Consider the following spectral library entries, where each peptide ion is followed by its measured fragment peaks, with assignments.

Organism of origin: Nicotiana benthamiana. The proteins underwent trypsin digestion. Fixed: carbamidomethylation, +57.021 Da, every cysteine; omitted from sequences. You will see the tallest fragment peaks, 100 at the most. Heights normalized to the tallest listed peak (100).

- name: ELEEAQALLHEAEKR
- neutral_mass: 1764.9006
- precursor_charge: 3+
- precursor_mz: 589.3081
1523.779 ... 100 (y13)
1266.694 ... 58
1747.890 ... 53
1765.908 ... 24 (parent)
697.874 ... 23 (y12^2)
698.365 ... 16
1505.775 ... 15 (y13-H2O)
508.930 ... 14
534.304 ... 14 (y9^2 M+1)
1395.755 ... 13
597.839 ... 13 (y10^2)
533.803 ... 13 (y9^2)
502.921 ... 11
523.946 ... 9
633.344 ... 9 (y11^2)
582.637 ... 7
565.615 ... 6
497.258 ... 6
762.368 ... 6
372.187 ... 6
616.708 ... 6
240.098 ... 6
689.369 ... 6 (y12-NH3^2)
498.786 ... 5
577.966 ... 5
818.934 ... 5 (y14^2)
540.616 ... 5
753.344 ... 5 (b7-H2O)
782.401 ... 5
536.238 ... 5
655.348 ... 4
684.748 ... 4
498.290 ... 4 (y8^2)
312.114 ... 4
275.094 ... 4
349.587 ... 4
785.410 ... 4
632.809 ... 4
311.130 ... 4
1043.480 ... 4
573.261 ... 4
632.354 ... 4
769.389 ... 3 (y6)
770.276 ... 3
484.208 ... 3
785.922 ... 3
564.309 ... 3
294.178 ... 3
963.554 ... 3
188.334 ... 3
465.191 ... 3
421.207 ... 3
630.807 ... 3
354.163 ... 3 (b3-H2O)
393.995 ... 3
773.402 ... 3
511.228 ... 3
546.627 ... 3
530.266 ... 2
995.562 ... 2 (y8)
373.178 ... 2
635.262 ... 2
440.903 ... 2
614.408 ... 2
503.330 ... 2
744.440 ... 1
485.428 ... 1
764.433 ... 1
998.588 ... 1
END
Confidence: 99%

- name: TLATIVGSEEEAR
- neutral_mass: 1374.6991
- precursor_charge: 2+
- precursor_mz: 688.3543
876.406 ... 100 (y8)
777.341 ... 75 (y7)
989.499 ... 43 (y9)
1090.535 ... 39 (y10)
1161.580 ... 28 (y11)
965.505 ... 21
581.361 ... 19 (b6-H2O)
351.201 ... 17
878.415 ... 16
1161.537 ... 16
508.343 ... 15
498.329 ... 15
385.127 ... 14
464.279 ... 13
375.193 ... 12 (y3)
404.258 ... 12
369.209 ... 11 (b4-H2O)
1090.575 ... 11
859.385 ... 10 (y8-NH3)
599.368 ... 10 (b6)
841.362 ... 10
353.248 ... 10
379.234 ... 10
879.647 ... 8
742.303 ... 8
720.321 ... 8 (y6)
1143.573 ... 7 (y11-H2O)
603.266 ... 7
633.300 ... 7
721.314 ... 7
585.242 ... 7
510.332 ... 6
1144.553 ... 6 (y11-NH3)
504.242 ... 5 (y4)
781.226 ... 3
767.400 ... 2
1277.709 ... 2
END
Confidence: 99%

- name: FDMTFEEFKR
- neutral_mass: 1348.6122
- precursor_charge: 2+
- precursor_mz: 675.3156
956.489 ... 100 (y7)
708.372 ... 60 (y5)
1087.532 ... 39 (y8)
855.436 ... 36 (y6)
579.319 ... 34 (y4)
874.513 ... 26
235.106 ... 18 (a2)
544.767 ... 16 (y8^2 M+1)
795.415 ... 15
535.221 ... 14
941.468 ... 14
666.304 ... 14 (parent-H2O^2)
1102.615 ... 14
536.256 ... 14
495.182 ... 13 (b4)
544.264 ... 13 (y8^2)
450.285 ... 13 (y3)
263.100 ... 12 (b2)
602.768 ... 11
956.294 ... 11
221.125 ... 11
360.153 ... 11
507.208 ... 11 (internal TFEE)
644.295 ... 11
517.747 ... 10
330.111 ... 10
624.255 ... 10 (b5-H2O)
631.444 ... 10
624.231 ... 9
1089.530 ... 9
695.311 ... 9
1203.578 ... 8
1212.549 ... 7
1203.545 ... 6
963.442 ... 6
454.251 ... 4
1087.448 ... 4
395.077 ... 4
989.537 ... 3
911.480 ... 2
854.658 ... 2
360.392 ... 1
715.842 ... 1
1132.996 ... 1
END
Confidence: 99%